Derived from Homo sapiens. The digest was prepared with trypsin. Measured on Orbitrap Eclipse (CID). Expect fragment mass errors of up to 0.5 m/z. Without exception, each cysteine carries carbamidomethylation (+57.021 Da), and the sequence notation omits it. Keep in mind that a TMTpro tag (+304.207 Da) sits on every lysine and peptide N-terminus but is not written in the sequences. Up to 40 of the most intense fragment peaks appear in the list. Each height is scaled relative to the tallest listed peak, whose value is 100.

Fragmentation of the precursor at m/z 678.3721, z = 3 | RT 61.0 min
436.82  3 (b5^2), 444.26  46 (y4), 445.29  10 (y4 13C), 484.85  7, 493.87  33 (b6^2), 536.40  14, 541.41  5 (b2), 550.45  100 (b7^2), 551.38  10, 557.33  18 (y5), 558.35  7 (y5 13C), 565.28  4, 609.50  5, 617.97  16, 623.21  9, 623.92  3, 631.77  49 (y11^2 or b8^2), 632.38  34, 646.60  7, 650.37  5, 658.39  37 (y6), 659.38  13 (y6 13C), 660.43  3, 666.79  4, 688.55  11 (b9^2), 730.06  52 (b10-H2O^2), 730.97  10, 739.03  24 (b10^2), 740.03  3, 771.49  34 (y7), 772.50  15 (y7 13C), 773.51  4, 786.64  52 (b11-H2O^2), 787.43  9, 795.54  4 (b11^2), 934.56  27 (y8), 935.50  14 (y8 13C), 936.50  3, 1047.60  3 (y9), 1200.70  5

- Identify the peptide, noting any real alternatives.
  HVDDTNLYLTIPTAR (very strong)